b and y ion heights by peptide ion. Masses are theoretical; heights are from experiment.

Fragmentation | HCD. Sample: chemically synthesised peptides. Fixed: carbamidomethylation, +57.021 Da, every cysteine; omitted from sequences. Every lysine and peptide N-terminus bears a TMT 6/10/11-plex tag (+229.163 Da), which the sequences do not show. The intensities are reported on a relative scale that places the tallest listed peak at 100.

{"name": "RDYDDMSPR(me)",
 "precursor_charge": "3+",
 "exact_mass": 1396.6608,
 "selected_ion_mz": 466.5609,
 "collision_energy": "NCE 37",
 "ions": [[143.60, 1.0, "y2++"], [187.11, 2.0, "y3++"], [189.13, 96.0, "y1"], [193.64, 7.0, "b1++"], [251.15, 47.0, "b2++"], [252.63, 1.0, "y4++"], [286.19, 26.0, "y2"], [332.68, 5.0, "b3++"], [373.22, 38.0, "y3"], [386.27, 1.0, "b1"], [390.20, 69.0, "b4++"], [447.71, 100.0, "b5++"], [501.30, 1.0, "b2"], [504.26, 57.0, "y4"], [513.23, 14.0, "b6++"], [556.75, 24.0, "b7++"], [605.27, 80.0, "b8++"], [619.29, 100.0, "y5"], [664.36, 1.0, "b3"], [734.31, 9.0, "y6"], [779.39, 2.0, "b4"], [894.42, 5.0, "b5"], [897.38, 7.0, "y7"], [1012.40, 15.0, "y8"], [1025.46, 1.0, "b6"], [1112.49, 1.0, "b7"]]}

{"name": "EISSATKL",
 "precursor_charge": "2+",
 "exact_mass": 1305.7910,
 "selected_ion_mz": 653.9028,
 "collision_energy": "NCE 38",
 "ions": [[359.21, 100.0, "b1"], [472.30, 49.0, "b2"], [489.36, 24.0, "y2"], [559.33, 31.0, "b3"], [588.36, 42.0, "b7++"], [590.41, 31.0, "y3"], [646.36, 32.0, "b4"], [661.44, 15.0, "y4"], [717.40, 25.0, "b5"], [748.48, 27.0, "y5"], [818.45, 17.0, "b6"], [835.51, 55.0, "y6"], [948.59, 43.0, "y7"]]}

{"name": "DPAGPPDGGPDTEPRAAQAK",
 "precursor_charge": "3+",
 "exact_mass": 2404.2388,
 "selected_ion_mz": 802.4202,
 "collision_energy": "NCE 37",
 "ions": [[345.20, 100.0, "b1"], [376.28, 9.0, "y1"], [442.25, 6.0, "b2"], [447.31, 7.0, "y2"], [485.80, 88.0, "y7++"], [513.29, 18.0, "b3"], [550.32, 3.0, "y8++"], [570.31, 28.0, "b4"], [575.37, 5.0, "y3"], [600.85, 58.0, "y9++"], [646.41, 5.0, "y4"], [667.36, 5.0, "b5"], [706.89, 4.0, "y11++"], [717.45, 8.0, "y5"], [735.40, 3.0, "y12++"], [763.91, 68.0, "y13++"], [764.41, 43.0, "b6"], [821.42, 4.0, "y14++"], [869.95, 9.0, "y15++"], [879.44, 21.0, "b7"], [918.48, 15.0, "y16++"], [936.46, 2.0, "b8"], [946.99, 12.0, "y17++"], [970.60, 6.0, "y7"], [979.97, 1.0, "b18++"], [982.51, 3.0, "y18++"], [993.48, 4.0, "b9"], [1031.03, 29.0, "y19++"], [1200.69, 3.0, "y9"], [1205.56, 6.0, "b11"], [1435.65, 3.0, "b13"], [1526.81, 1.0, "y13"]]}

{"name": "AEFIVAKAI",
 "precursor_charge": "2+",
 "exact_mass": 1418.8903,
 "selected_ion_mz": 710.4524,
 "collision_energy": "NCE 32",
 "ions": [[301.21, 35.0, "b1"], [430.25, 57.0, "b2"], [560.40, 23.0, "y3"], [577.32, 37.0, "b3"], [609.39, 100.0, "b7++"], [631.43, 43.0, "y4"], [644.91, 87.0, "b8++"], [690.40, 46.0, "b4"], [730.50, 41.0, "y5"], [789.47, 27.0, "b5"], [843.59, 15.0, "y6"], [860.51, 14.0, "b6"], [990.65, 17.0, "y7"], [1119.70, 13.0, "y8"]]}

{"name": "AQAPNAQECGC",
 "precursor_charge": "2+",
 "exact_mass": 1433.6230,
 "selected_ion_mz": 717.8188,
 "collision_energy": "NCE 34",
 "ions": [[179.05, 47.0, "y1"], [236.07, 75.0, "y2"], [396.10, 53.0, "y3"], [429.27, 34.0, "b2"], [500.30, 100.0, "b3"], [711.40, 46.0, "b5"], [782.44, 41.0, "b6"], [910.49, 53.0, "b7"], [1039.54, 36.0, "b8"], [1199.57, 19.0, "b9"]]}

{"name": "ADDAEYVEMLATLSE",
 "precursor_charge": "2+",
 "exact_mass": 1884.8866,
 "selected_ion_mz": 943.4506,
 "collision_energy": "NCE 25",
 "ions": [[148.06, 9.1, "y1"], [235.09, 40.9, "y2"], [348.18, 18.2, "y3"], [449.22, 27.3, "y4"], [520.26, 13.6, "y5"], [731.34, 27.3, "b5"], [894.40, 45.4, "b6"], [993.47, 54.6, "b7"], [1122.52, 100.0, "b8"], [1253.56, 59.1, "b9"], [1366.64, 27.3, "b10"], [1437.68, 13.6, "b11"]]}

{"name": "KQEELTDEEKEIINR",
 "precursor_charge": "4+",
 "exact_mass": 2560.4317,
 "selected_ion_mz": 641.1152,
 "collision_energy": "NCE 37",
 "ions": [[175.12, 46.0, "y1"], [289.16, 8.0, "y2"], [294.22, 18.0, "b1++"], [358.25, 9.0, "b2++"], [402.25, 10.0, "y3"], [422.77, 32.0, "b3++"], [487.29, 51.0, "b4++"], [501.32, 28.0, "y6++"], [515.33, 17.0, "y4"], [543.83, 27.0, "b5++"], [565.84, 15.0, "y7++"], [594.36, 20.0, "b6++"], [630.36, 100.0, "y8++"], [640.03, 23.0, "b10+++"], [644.37, 9.0, "y5"], [651.87, 78.0, "b7++"], [683.04, 83.0, "b11+++"], [687.87, 10.0, "y9++"], [716.39, 21.0, "b8++"], [720.74, 47.0, "b12+++"], [738.40, 17.0, "y10++"], [758.43, 22.0, "b13+++"], [780.91, 14.0, "b9++"], [794.94, 13.0, "y11++"], [796.45, 61.0, "b14+++"], [859.46, 15.0, "y12++"], [923.98, 12.0, "y13++"], [973.57, 6.0, "b4"], [988.01, 14.0, "y14++"]]}

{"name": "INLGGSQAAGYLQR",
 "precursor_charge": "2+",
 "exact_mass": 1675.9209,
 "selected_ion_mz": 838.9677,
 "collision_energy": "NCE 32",
 "ions": [[175.12, 45.5, "y1"], [343.25, 72.7, "b1"], [457.30, 63.6, "b2"], [570.38, 36.4, "b3"], [627.40, 18.2, "b4"], [636.35, 9.1, "y5"], [684.42, 9.1, "b5"], [707.38, 9.1, "y6"], [771.46, 9.1, "b6"], [778.42, 18.2, "y7"], [899.51, 18.2, "b7"], [970.55, 27.3, "b8"], [993.51, 9.1, "y9"], [1041.59, 27.3, "b9"], [1050.53, 18.2, "y10"], [1098.61, 27.3, "b10"], [1107.55, 81.8, "y11"], [1220.64, 36.4, "y12"], [1261.67, 27.3, "b11"], [1334.68, 100.0, "y13"], [1374.76, 9.1, "b12"], [1502.82, 18.2, "b13"]]}

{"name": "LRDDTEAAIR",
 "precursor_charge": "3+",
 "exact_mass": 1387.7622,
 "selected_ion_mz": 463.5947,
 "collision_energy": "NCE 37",
 "ions": [[175.12, 87.0, "y1"], [250.18, 10.0, "b2++"], [288.20, 11.0, "y2"], [307.69, 35.0, "b3++"], [343.25, 9.0, "b1"], [359.24, 23.0, "y3"], [365.21, 100.0, "b4++"], [415.73, 5.0, "b5++"], [430.28, 58.0, "y4"], [480.25, 42.0, "b6++"], [515.77, 50.0, "b7++"], [523.76, 2.0, "y9++"], [551.29, 41.0, "b8++"], [559.32, 27.0, "y5"], [614.38, 2.0, "b3"], [660.37, 49.0, "y6"], [729.41, 3.0, "b4"], [775.39, 11.0, "y7"], [890.42, 8.0, "y8"], [959.50, 5.0, "b6"], [1030.54, 9.0, "b7"], [1101.57, 6.0, "b8"]]}

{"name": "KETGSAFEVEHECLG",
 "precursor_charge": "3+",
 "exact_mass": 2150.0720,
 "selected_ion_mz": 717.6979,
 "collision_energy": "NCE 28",
 "ions": [[189.12, 3.3, "y2"], [349.15, 11.5, "y3"], [358.74, 4.9, "b2++"], [409.26, 3.3, "b3++"], [437.77, 3.3, "b4++"], [478.20, 3.3, "y4"], [481.29, 4.9, "b5++"], [516.81, 8.2, "b6++"], [590.34, 9.8, "b7++"], [615.26, 14.8, "y5"], [654.86, 57.4, "b8++"], [704.40, 42.6, "b9++"], [744.30, 3.3, "y6"], [768.92, 100.0, "b10++"], [837.45, 16.4, "b11++"], [843.37, 3.3, "y7"], [901.97, 14.8, "b12++"], [1536.83, 1.6, "b10"]]}

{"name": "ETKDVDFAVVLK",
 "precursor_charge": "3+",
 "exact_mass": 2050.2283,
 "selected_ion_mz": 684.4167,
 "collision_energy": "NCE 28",
 "ions": [[359.21, 6.0, "b1"], [376.28, 30.0, "y1"], [409.26, 3.0, "b3++"], [460.26, 2.0, "b2"], [466.78, 55.0, "b4++"], [489.36, 37.0, "y2"], [516.31, 9.0, "b5++"], [573.82, 100.0, "b6++"], [588.43, 36.0, "y3"], [647.36, 27.0, "b7++"], [682.88, 52.0, "b8++"], [687.50, 20.0, "y4"], [732.41, 41.0, "b9++"], [758.53, 12.0, "y5"], [781.95, 20.0, "b10++"], [796.49, 2.0, "y10++"], [838.49, 6.0, "b11++"], [847.02, 4.0, "y11++"], [905.60, 28.0, "y6"], [932.55, 3.0, "b4"], [1020.63, 6.0, "y7"], [1119.70, 9.0, "y8"], [1146.64, 5.0, "b6"], [1234.72, 2.0, "y9"], [1293.71, 1.0, "b7"], [1364.75, 4.0, "b8"], [1463.81, 3.0, "b9"], [1562.88, 2.0, "b10"]]}

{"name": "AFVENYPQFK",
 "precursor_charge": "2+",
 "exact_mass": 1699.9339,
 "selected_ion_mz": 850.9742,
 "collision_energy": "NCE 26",
 "ions": [[301.21, 32.0, "b1"], [376.28, 35.0, "y1"], [448.28, 35.0, "b2"], [523.34, 21.0, "y2"], [547.34, 33.0, "b3"], [651.40, 6.0, "y3"], [676.39, 31.0, "b4"], [748.46, 100.0, "y4"], [790.43, 36.0, "b5"], [911.52, 19.0, "y5"], [953.49, 58.0, "b6"], [1025.56, 26.0, "y6"], [1154.60, 25.0, "y7"], [1178.60, 11.0, "b8"], [1253.67, 22.0, "y8"], [1325.67, 9.0, "b9"], [1400.74, 20.0, "y9"]]}